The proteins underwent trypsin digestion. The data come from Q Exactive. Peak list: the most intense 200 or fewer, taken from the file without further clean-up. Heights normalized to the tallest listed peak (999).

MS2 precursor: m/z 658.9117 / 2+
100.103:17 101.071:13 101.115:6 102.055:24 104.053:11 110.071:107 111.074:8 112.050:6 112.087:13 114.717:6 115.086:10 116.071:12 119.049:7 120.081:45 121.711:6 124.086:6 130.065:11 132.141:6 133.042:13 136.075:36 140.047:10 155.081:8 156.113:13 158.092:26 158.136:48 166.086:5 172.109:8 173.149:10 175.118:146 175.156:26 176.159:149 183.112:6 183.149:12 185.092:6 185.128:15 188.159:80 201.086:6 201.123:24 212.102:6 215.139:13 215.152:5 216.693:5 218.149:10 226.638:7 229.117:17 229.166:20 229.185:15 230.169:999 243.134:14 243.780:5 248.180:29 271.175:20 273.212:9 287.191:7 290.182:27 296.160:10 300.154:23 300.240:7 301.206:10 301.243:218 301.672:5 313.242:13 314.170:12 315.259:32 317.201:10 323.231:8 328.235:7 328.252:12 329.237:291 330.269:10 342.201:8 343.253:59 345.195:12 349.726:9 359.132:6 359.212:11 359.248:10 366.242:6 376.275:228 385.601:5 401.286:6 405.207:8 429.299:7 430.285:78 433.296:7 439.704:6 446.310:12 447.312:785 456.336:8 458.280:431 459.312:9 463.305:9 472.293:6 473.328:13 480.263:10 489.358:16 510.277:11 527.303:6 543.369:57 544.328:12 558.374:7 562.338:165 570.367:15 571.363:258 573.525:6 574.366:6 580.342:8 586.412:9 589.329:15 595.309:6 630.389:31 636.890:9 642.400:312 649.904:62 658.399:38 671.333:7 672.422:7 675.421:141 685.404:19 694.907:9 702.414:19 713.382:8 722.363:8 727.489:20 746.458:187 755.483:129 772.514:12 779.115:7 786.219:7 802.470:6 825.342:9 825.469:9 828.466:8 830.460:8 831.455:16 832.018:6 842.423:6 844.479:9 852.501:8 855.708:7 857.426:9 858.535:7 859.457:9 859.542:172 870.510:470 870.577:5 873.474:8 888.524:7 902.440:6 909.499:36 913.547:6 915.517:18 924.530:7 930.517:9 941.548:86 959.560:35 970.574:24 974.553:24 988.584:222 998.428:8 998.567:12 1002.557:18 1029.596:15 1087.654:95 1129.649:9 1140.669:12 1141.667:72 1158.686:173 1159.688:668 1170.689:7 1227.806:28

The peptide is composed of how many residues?
Number of residues: 8.

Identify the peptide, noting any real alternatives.
[TMT6plex]-VELALDAK[TMT6plex]
Confidence: near certain
Other contenders: n/a

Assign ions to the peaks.
102.055 is immonium E | 185.128 is int(LA) | 201.123 is int(LD-CO) | 215.139 is int(EL-CO) | 229.117 is int(LD) | 230.169 is cleaved tag | 243.134 is int(EL) | 296.160 is int(ELA-H2O) | 300.154 is int(ALD) | 301.243 is a1 | 314.170 is int(ELA) | 329.237 is b1 | 359.248 is y1-NH3 | 376.275 is y1 | 429.299 is y2-H2O | 430.285 is a2 | 447.312 is y2 | 458.280 is b2 | 543.369 is a3 | 544.328 is y3-H2O | 562.338 is y3 | 571.363 is b3 | 642.400 is b4 | 649.904 is p-H2O++ | 675.421 is y4 | 727.489 is a5 | 746.458 is y5 | 755.483 is b5 | 852.501 is b6-H2O | 859.542 is y6 | 870.510 is b6 | 913.547 is a7 | 941.548 is b7 | 970.574 is y7-H2O | 988.584 is y7

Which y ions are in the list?
y1, y2, y3, y4, y5, y6 and y7.

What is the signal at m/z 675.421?
The identity of the m/z 675.421 peak is y4: the last 4 residues (LDAK), charge 1+.

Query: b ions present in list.
b1, b2, b3, b4, b5, b6 and b7.